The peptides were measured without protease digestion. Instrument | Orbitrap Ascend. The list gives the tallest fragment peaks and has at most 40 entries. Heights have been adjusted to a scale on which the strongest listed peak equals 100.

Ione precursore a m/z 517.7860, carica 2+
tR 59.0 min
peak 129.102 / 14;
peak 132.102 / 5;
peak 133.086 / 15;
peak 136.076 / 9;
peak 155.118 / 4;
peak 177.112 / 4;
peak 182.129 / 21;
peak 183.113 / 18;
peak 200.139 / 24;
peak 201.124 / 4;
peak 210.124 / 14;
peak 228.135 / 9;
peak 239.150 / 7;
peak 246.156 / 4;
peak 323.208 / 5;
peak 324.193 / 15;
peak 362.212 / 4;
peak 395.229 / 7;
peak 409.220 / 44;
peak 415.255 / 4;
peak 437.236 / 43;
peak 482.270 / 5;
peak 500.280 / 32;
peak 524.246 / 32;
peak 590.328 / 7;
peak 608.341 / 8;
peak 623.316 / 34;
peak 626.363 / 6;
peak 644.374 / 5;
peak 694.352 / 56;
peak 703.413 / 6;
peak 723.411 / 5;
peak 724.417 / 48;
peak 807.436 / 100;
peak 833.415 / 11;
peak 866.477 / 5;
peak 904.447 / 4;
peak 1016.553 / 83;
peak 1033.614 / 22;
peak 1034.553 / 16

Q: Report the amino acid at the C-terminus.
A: Y (tyrosine).

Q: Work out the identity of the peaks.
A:
136.076 → imm. Y
200.139 → a2
210.124 → b2-H2O
228.135 → b2
323.208 → b3-H2O
324.193 → b3-NH3
395.229 → b4-NH3
409.220 → y3
524.246 → y4
608.341 → b6-H2O
623.316 → y5
694.352 → y6
807.436 → y7

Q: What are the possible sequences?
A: QVLAVDARY, secure